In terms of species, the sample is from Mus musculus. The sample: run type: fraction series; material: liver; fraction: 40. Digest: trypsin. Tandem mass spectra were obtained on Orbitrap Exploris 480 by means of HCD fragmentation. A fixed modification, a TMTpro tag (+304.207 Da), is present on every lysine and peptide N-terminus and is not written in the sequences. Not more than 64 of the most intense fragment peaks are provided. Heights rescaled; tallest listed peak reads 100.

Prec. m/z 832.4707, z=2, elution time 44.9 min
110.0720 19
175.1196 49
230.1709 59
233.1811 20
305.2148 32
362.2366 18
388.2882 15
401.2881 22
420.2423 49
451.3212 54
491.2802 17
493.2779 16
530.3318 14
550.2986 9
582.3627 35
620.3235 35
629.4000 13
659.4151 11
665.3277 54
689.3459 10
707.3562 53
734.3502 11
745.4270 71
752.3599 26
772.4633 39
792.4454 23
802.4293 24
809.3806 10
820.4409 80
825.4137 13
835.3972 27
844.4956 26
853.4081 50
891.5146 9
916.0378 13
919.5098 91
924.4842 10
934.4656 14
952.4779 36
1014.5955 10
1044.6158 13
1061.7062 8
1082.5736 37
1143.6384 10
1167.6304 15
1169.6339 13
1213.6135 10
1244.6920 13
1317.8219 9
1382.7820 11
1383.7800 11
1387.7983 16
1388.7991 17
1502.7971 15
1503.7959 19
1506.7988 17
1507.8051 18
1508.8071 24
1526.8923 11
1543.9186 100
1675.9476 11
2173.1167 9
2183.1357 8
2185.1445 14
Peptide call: DAESLVYMK (almost certain)
PTMs: only the fixed ones
Chemical formula: C62[13C]14H124N12[15N]4O22S
Monoisotopic mass: 1662.9148 Da
Error: +7.2 ppm
Matched intensity: 42%
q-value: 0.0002
Protein: Protein arginine methyltransferase NDUFAF7, mitochondrial (Ndufaf7, Q9CWG8)
Precursor neutral mass: 1662.927 Da
Order not shown by the fragments: none
Identified fragments: 305.21 intact tag, 420.24 b1, 451.32 y1, 491.28 b2, 582.36 y2, 620.32 b3, 689.35 b4-H2O, 707.36 b4, 745.43 y3, 792.45 a5, 802.43 b5-H2O, 820.44 b5, 844.50 y4, 891.51 a6, 919.51 b6, 1044.62 y6, 1082.57 b7, 1213.61 b8, 1244.69 y8